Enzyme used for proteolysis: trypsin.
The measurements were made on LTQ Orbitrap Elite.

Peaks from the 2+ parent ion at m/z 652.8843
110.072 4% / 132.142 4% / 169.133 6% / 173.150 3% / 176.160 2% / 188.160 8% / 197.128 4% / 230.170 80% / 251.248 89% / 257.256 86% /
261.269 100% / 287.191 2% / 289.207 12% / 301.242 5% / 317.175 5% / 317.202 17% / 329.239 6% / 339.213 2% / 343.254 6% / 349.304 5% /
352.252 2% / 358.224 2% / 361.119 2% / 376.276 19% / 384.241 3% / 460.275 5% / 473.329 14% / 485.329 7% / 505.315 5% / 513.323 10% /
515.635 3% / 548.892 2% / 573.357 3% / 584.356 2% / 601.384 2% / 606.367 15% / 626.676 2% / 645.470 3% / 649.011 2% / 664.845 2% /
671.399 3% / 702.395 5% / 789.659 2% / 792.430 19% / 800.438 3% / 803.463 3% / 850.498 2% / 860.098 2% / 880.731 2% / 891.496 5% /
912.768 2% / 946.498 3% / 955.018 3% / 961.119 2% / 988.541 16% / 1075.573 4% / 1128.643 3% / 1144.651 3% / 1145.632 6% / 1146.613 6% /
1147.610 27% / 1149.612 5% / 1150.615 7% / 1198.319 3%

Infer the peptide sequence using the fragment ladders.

The precursor ion (m/z 652.8843, charge 2+) has a neutral mass of 1303.754 Da.

y ions, from the C-terminus, starting at water plus a proton (19.018):
y1 376.276: +357.258 = K(+229.16)
y2 505.315: +129.039 = E
y3 606.367: +101.052 = T
y4 792.430: +186.063 = W
y5 891.496: +99.066 = V
Remaining mass between the last y ion and MH+: 413.27 = a gap consistent with A + L/I, or P + S, after taking off the terminal +229.16

b series, reading in from the N-terminus, initial value a proton (1.007):
b1 317.202: +316.195 = S with the terminal +229.16
b3 513.323: +196.121 = a gap consistent with P + V
b5 800.438: +287.115 = a gap consistent with T + W
The gap from the last b ion to the whole peptide (MH+, less water) is 486.31, which corresponds to a gap consistent with E + K(+229.16)

The complement of y 891.496 lies 97.07 from b 317.202: P

Sequence matched: (+229.16)-SPVWTEK(+229.16) (theoretical mass 1303.754 Da).

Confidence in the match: firm, 98%
Fragment ions: cleaved tag = 230.170; a1 = 289.207; b1 = 317.202; y1 = 376.276; a3 = 485.329; y2 = 505.315; b3 = 513.323; y3 = 606.367; y4 = 792.430; b5 = 800.438; y5 = 891.496